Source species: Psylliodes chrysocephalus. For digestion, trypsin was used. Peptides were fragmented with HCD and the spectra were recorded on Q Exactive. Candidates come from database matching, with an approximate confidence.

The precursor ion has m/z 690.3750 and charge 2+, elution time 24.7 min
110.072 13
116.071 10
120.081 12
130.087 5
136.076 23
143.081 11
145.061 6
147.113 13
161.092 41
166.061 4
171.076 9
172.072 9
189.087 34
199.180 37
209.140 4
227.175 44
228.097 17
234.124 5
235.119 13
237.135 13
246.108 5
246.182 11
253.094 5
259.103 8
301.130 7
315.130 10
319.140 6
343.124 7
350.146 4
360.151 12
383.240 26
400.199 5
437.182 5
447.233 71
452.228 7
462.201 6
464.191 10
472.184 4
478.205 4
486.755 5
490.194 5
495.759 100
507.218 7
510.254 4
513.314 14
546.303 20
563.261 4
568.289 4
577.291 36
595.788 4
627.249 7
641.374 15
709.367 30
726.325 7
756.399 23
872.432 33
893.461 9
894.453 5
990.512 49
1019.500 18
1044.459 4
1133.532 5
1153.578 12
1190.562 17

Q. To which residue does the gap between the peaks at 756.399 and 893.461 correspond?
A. Delta = 137.062; match: histidine (H) (residue mass 137.059).

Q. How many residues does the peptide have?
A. A total of 12 residues.

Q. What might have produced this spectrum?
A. IIYPHDQPLAGR
Posterior probability: 99%

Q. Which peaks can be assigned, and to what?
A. 110.07: imm(H) | 136.08: imm(Y) | 199.18: a2 | 227.18: b2 | 235.12: internal PH | 253.09: internal HD | 350.15: internal PHD | 447.23: y8++ | 478.21: internal PHDQ | 486.76: y9-H2O++ | 495.76: y9++ | 513.31: y5 | 568.29: y10-H2O++ | 577.29: y10++ | 641.37: y6 | 756.40: y7 | 893.46: y8 | 990.51: y9 | 1153.58: y10